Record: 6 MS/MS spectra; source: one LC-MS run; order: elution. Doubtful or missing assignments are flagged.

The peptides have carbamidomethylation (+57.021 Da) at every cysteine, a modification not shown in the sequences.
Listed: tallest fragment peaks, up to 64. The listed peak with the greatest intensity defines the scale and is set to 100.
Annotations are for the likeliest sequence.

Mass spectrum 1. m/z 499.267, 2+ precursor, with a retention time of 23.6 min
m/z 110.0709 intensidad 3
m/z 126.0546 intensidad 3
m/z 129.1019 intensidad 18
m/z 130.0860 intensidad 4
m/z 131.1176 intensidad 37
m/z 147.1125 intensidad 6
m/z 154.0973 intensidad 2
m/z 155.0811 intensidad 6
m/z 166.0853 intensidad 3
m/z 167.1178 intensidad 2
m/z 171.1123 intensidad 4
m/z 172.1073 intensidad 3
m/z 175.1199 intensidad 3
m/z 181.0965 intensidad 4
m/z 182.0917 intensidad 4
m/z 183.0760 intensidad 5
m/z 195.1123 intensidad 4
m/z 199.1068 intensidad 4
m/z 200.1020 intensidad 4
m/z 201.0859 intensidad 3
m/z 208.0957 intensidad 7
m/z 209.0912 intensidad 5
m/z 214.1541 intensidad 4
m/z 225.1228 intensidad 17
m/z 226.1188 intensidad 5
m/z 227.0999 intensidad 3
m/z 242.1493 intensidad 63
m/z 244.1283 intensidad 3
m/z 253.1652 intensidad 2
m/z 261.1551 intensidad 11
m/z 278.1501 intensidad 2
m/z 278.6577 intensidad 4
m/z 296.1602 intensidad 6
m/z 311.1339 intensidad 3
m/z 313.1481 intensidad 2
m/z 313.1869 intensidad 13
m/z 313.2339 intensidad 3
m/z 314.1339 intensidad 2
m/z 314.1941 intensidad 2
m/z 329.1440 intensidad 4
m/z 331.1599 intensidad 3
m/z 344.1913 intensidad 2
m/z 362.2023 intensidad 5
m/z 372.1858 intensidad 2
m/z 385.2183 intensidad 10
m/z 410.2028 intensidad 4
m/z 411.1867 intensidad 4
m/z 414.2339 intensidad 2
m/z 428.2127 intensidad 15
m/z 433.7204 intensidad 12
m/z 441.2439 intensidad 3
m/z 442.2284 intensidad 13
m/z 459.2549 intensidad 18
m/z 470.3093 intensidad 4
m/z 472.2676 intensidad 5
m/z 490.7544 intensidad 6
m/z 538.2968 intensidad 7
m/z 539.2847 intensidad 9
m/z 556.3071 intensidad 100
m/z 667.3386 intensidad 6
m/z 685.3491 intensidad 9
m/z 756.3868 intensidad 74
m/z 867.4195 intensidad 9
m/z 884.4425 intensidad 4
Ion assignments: 147.1125 y1 +K | 261.1551 y2 +N | 362.2023 y3 +T | 459.2549 y4 +P | 556.3071 y5 +P | 278.6577 y5 2+ | 685.3491 y6 +E | 756.3868 y7 +A | 884.4425 y8 +Q | 242.1493 b2 +IQ | 313.1869 b3 +A | 442.2284 b4 +E | 539.2847 b5 +P | 129.1019 y1-H2O | 130.0860 y1-NH3 | 244.1283 y2-NH3 | 344.1913 y3-H2O | 441.2439 y4-H2O | 538.2968 y5-H2O | 667.3386 y6-H2O | 867.4195 y8-NH3 | 433.7204 y8-H2O 2+ | 225.1228 b2-NH3 | 296.1602 b3-NH3 | 214.1541 a2 | 414.2339 a4 | 490.7544 parent-NH3 2+ | 167.1178 internal PP-CO | 171.1123 internal PT-CO | 172.1073 internal QA-CO | 181.0965 internal PT-H2O | 183.0760 internal AE-H2O | 195.1123 internal PP | 199.1068 internal PT | 200.1020 internal QA | 201.0859 internal AE | 209.0912 internal EP-H2O | 227.0999 internal EP | 311.1339 internal QAE-H2O | 313.1481 internal PTN | 329.1440 internal QAE | 410.2028 internal PPTN
First choice: IQAEPPTNK [99%]
Calculated monoisotopic mass: 996.5240 Da | Species: Homo sapiens | Specificity: one end was not made by the enzyme

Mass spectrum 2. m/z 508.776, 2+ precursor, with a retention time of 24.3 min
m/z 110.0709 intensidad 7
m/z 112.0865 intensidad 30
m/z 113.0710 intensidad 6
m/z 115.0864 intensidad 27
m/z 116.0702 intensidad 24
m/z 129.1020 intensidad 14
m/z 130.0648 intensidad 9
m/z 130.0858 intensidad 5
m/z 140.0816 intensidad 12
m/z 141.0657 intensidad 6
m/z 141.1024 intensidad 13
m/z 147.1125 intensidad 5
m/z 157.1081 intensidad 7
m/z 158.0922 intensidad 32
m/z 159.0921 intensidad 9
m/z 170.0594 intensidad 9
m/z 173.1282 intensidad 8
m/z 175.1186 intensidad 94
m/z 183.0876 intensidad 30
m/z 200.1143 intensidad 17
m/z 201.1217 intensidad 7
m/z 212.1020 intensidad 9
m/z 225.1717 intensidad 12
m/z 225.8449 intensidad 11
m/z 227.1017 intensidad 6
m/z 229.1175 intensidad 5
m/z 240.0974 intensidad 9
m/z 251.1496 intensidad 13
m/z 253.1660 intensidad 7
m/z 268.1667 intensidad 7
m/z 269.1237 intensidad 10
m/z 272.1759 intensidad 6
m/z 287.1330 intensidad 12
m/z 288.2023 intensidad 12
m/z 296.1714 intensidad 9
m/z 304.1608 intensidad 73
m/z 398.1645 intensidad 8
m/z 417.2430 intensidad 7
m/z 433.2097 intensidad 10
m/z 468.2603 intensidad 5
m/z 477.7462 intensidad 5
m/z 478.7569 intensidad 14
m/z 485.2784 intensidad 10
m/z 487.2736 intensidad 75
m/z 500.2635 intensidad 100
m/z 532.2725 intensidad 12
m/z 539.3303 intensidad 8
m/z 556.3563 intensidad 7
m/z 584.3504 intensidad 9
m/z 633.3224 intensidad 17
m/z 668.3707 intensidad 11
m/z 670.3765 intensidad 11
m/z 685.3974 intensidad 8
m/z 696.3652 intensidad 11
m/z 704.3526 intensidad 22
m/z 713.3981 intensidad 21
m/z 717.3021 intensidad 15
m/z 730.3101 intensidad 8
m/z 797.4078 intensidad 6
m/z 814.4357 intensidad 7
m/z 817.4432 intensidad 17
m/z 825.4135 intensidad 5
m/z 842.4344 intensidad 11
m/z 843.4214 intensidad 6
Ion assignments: 175.1186 y1 +R | 304.1608 y2 +E | 433.2097 y3 +E | 532.2725 y4 +V | 633.3224 y5 +T | 704.3526 y6 +A | 817.4432 y7 +L | 200.1143 b1 +(carb)-R | 485.2784 b4 +LAT | 584.3504 b5 +V | 713.3981 b6 +E | 842.4344 b7 +E | 157.1081 y1-H2O | 158.0922 y1-NH3 | 287.1330 y2-NH3 | 296.1714 b2-NH3 | 468.2603 b4-NH3 | 696.3652 b6-NH3 | 825.4135 b7-NH3 | 556.3563 a5 | 685.3974 a6 | 814.4357 a7 | 500.2635 parent-NH3 2+ | 173.1282 internal TV-CO | 201.1217 internal TV | 229.1175 internal VE | 112.0865 imm. R-NH3
First choice: (carb)-RLATVEER [90%]
Calculated monoisotopic mass: 1015.5411 Da | Species: Homo sapiens

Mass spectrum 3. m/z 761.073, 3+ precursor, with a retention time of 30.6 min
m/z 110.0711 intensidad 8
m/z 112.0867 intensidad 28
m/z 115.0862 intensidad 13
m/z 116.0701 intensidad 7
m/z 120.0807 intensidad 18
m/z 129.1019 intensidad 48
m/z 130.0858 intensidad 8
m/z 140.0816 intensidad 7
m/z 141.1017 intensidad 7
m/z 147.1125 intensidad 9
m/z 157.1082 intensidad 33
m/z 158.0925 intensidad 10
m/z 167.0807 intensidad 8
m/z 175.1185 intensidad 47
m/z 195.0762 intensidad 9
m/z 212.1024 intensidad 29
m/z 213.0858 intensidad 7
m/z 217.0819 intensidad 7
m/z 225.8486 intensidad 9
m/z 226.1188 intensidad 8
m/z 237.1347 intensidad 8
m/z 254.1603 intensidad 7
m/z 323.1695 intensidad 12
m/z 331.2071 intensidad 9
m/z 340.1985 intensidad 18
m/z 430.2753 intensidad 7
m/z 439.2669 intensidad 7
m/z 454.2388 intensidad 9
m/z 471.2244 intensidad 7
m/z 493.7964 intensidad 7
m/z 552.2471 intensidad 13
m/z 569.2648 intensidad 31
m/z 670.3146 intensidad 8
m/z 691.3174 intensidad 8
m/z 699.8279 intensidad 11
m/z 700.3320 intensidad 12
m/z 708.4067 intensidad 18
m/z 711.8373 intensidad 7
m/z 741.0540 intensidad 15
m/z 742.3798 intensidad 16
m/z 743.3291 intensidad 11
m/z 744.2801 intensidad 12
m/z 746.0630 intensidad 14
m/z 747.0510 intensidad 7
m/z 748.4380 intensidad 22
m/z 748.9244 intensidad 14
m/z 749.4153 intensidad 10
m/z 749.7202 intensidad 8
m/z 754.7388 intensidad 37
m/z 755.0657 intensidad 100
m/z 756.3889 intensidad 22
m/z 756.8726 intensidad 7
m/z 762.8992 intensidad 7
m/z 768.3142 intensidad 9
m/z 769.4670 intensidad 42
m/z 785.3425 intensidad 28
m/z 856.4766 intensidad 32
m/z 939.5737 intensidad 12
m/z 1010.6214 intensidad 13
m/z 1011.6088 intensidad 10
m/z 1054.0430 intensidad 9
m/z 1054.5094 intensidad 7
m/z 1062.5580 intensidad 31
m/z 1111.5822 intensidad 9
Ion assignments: 175.1185 y1 +R | 331.2071 y3 +GV | 430.2753 y4 +V | 769.4670 y7 +PNK | 939.5737 y9 +GI | 1010.6214 y10 +A | 748.4380 y14 2+ | 856.4766 y16 2+ +TD | 1062.5580 y20 2+ | 254.1603 b2 +RP | 454.2388 b4 +AE | 569.2648 b5 +D | 670.3146 b6 +T | 785.3425 b7 +D | 471.2244 b8 2+ +R | 699.8279 b13 2+ | 157.1082 y1-H2O | 158.0925 y1-NH3 | 1054.0430 y20-NH3 2+ | 237.1347 b2-NH3 | 552.2471 b5-NH3 | 768.3142 b7-NH3 | 691.3174 b13-NH3 2+ | 754.7388 parent-H2O 3+ | 755.0657 parent-NH3 3+ | 212.1024 internal PN | 217.0819 internal DT | 340.1985 internal PNK | 439.2669 internal PNKV | 112.0867 imm. R-NH3 | 700.3320 b13 2+ 13C
First choice: RPAEDTDRETVAGIPNKVGVR selected as M+1 [99%]
Calculated monoisotopic mass: 2279.1982 Da | Species: Homo sapiens

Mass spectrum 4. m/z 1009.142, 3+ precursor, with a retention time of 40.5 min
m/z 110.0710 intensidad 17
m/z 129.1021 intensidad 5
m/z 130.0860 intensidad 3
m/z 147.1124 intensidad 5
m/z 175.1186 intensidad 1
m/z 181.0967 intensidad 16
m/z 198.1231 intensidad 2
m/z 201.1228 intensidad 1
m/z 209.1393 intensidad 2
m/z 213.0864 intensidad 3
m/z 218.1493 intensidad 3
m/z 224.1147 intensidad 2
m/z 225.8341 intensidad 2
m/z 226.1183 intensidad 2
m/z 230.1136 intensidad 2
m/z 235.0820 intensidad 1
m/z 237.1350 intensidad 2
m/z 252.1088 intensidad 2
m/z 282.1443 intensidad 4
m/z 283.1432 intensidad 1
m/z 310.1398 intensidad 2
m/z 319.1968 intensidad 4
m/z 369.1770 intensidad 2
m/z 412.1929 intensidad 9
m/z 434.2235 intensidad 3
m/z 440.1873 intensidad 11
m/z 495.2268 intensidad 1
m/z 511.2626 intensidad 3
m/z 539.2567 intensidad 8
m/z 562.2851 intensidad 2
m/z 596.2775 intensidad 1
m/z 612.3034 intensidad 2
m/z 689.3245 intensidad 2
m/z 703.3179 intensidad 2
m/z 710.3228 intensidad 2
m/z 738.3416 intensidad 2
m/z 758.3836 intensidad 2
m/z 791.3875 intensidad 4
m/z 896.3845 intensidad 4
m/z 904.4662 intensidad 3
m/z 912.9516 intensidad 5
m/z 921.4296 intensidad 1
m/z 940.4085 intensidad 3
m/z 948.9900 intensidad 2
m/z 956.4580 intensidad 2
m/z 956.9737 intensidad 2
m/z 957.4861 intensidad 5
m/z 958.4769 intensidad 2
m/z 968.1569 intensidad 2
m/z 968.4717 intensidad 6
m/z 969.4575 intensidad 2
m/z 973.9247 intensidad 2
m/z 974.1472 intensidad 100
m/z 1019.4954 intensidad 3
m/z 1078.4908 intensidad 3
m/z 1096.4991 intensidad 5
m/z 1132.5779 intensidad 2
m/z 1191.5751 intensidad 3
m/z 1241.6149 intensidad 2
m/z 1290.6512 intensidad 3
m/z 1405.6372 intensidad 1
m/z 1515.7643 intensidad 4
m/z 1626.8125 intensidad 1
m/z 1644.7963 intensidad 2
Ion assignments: no assignments
First choice: none found

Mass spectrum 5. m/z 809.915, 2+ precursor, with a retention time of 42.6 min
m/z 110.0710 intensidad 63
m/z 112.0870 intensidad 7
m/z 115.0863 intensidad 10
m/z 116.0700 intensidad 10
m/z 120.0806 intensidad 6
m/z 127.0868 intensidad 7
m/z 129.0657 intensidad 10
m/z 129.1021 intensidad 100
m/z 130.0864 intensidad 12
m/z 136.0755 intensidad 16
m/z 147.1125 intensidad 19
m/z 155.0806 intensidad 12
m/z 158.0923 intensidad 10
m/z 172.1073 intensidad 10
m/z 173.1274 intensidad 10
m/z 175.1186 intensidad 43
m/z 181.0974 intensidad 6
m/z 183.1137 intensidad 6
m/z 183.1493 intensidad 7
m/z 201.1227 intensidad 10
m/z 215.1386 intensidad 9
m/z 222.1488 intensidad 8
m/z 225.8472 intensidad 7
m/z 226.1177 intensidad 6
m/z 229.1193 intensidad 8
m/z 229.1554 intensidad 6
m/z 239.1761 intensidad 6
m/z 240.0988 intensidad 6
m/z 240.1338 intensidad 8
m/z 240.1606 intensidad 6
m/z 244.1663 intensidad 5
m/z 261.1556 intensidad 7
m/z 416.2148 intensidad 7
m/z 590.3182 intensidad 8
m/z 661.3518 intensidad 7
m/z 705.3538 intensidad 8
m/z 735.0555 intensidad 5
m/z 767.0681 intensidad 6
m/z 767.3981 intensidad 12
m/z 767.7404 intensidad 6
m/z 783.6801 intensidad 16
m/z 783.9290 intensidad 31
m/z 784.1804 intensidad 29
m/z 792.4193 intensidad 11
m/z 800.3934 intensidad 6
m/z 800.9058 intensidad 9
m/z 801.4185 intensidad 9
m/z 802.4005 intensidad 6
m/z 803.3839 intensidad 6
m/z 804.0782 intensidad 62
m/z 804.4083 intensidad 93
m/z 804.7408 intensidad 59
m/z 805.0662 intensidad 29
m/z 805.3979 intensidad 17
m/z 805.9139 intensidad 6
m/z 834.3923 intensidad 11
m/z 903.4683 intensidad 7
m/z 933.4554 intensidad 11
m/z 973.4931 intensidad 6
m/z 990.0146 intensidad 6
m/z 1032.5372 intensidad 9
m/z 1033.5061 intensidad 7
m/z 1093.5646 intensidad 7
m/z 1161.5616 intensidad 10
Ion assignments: 147.1125 y1 +K | 261.1556 y2 +N | 590.3182 y5 +TLD | 661.3518 y6 +A | 903.4683 y8 +EI | 201.1227 b2 +LS | 129.1021 y1-H2O | 130.0864 y1-NH3 | 183.1137 b2-H2O | 173.1274 a2 | 800.9058 parent-H2O 2+
First choice: LSTASQQEIATLDNK [70%]

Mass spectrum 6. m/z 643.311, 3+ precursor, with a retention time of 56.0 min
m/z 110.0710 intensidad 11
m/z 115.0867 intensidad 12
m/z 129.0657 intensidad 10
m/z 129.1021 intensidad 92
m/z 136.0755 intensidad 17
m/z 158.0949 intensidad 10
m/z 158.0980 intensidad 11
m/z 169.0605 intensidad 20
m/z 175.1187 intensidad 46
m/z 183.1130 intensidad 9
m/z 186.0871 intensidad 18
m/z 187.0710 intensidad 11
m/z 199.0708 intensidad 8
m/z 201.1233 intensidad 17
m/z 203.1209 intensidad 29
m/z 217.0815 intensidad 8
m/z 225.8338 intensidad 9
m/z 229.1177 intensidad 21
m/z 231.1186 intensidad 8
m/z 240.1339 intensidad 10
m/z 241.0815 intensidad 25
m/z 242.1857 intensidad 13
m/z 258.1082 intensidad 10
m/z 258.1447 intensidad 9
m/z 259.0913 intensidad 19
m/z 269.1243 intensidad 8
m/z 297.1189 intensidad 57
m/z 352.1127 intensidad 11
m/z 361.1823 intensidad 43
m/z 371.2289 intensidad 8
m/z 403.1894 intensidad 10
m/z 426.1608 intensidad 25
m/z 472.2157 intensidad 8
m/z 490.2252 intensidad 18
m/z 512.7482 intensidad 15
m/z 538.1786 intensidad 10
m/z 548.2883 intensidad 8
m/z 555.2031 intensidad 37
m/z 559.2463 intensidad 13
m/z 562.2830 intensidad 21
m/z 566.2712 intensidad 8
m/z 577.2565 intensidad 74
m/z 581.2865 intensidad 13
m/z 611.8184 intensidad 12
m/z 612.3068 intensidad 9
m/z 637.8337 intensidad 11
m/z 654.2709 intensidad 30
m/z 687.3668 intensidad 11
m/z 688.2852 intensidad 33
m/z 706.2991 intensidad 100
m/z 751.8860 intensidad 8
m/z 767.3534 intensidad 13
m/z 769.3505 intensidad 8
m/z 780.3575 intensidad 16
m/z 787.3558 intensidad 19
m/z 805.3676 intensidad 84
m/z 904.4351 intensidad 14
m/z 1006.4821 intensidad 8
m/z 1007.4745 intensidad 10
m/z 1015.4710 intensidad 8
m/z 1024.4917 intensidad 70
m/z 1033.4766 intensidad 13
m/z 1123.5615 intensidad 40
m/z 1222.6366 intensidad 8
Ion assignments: 175.1187 y1 +R | 361.1823 y3 +GE | 490.2252 y4 +E | 577.2565 y5 +S | 706.2991 y6 +E | 805.3676 y7 +V | 403.1894 y7 2+ | 904.4351 y8 +V | 1033.4766 y9 +E | 581.2865 y10 2+ +K | 637.8337 y11 2+ +L | 687.3668 y12 2+ +V | 751.8860 y13 2+ +E | 169.0605 b2 +(pyro)-EG | 297.1189 b3 +Q | 426.1608 b4 +E | 555.2031 b5 +E | 654.2709 b6 +V | 767.3534 b7 +L | 1024.4917 b9 +KE | 512.7482 b9 2+ | 1123.5615 b10 +V | 562.2830 b10 2+ | 1222.6366 b11 +V | 611.8184 b11 2+ | 158.0949 y1-NH3 | 472.2157 y4-H2O | 559.2463 y5-H2O | 688.2852 y6-H2O | 787.3558 y7-H2O | 1015.4710 y9-H2O | 538.1786 b5-NH3 | 1006.4821 b9-H2O | 1007.4745 b9-NH3 | 269.1243 a3 | 186.0871 internal GQ | 187.0710 internal EG | 199.0708 internal ES-H2O | 201.1233 internal EV-CO | 217.0815 internal ES | 229.1177 internal EV | 240.1339 internal KE-H2O | 241.0815 internal EE-H2O | 242.1857 internal LK | 258.1082 internal QE | 258.1447 internal KE | 259.0913 internal EE | 371.2289 internal LKE
First choice: (pyro)-EGQEEVLKEVVESEGER [75%]

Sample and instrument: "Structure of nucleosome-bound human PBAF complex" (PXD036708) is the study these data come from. The sample is from Homo sapiens. Conditions of this sample: strain: Expi293F; material: purified recombinant PBAF complex bound to acetylated nucleosome; treatment: DSS cross-linking with ADP-BeF3. Proteins were proteolysed with trypsin. Mass spectrometer Q Exactive, fragmentation HCD.